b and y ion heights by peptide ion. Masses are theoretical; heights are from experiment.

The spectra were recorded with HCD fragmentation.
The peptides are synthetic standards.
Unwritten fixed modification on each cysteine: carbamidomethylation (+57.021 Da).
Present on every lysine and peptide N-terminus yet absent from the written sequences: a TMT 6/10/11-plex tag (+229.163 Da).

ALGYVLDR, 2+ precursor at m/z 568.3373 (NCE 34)
[
175.12 : 100 y1
290.15 : 3 y2
301.21 : 23 b1
403.23 : 3 y3
414.29 : 14 b2
471.31 : 11 b3
502.30 : 3 y4
634.38 : 35 b4
665.36 : 2 y5
722.38 : 14 y6
733.44 : 40 b5
835.47 : 16 y7
846.53 : 13 b6
961.56 : 50 b7
]

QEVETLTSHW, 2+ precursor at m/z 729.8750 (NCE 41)
[
205.10 : 3 y1
342.16 : 23 y2
358.23 : 27 b1
429.19 : 4 y3
487.27 : 76 b2
530.24 : 2 y4
586.34 : 53 b3
715.38 : 100 b4
816.43 : 80 b5
929.51 : 27 b6
1030.56 : 11 b7
1117.59 : 3 b8
]

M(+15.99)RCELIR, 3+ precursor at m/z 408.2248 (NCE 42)
[
175.12 : 100 y1
288.20 : 37 y2
345.68 : 2 y5++
377.21 : 1 b1
401.29 : 46 y3
411.69 : 4 b4++
423.73 : 22 y6++
530.33 : 27 y4
690.36 : 24 y5
]

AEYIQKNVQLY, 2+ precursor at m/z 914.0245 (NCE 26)
[
182.08 : 1 y1
301.21 : 5 b1
423.22 : 2 y3
430.25 : 9 b2
593.31 : 7 b3
596.36 : 8 b6++
653.38 : 16 b7++
702.92 : 39 b8++
706.40 : 9 b4
766.95 : 98 b9++
823.49 : 100 b10++
834.46 : 6 b5
993.59 : 6 y6
1121.65 : 8 y7
1191.71 : 3 b6
1234.74 : 5 y8
1305.76 : 3 b7
1397.80 : 7 y9
1404.83 : 4 b8
1526.84 : 4 y10
]

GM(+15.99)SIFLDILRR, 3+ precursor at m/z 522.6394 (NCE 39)
[
175.12 : 45 y1
279.20 : 100 y4++
336.71 : 5 y5++
393.25 : 10 y6++
434.23 : 5 b2
444.30 : 10 y3
466.79 : 10 y7++
521.26 : 15 b3
523.33 : 45 y8++
557.39 : 10 y4
566.85 : 15 y9++
634.34 : 15 b4
672.42 : 20 y5
781.41 : 5 b5
785.50 : 5 y6
]

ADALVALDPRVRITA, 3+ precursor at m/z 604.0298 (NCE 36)
[
406.76 : 100 y7++
416.23 : 4 b2
487.27 : 3 b3
559.36 : 1 y5
600.36 : 7 b4
699.42 : 5 b5
770.46 : 4 b6
883.55 : 1 b7
998.57 : 13 b8
]

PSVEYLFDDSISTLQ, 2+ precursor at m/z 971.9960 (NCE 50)
[
147.08 : 25 y1
260.16 : 5 y2
327.22 : 1 b1
414.26 : 36 b2
513.32 : 30 b3
642.37 : 100 b4
805.43 : 43 b5
918.51 : 10 b6
]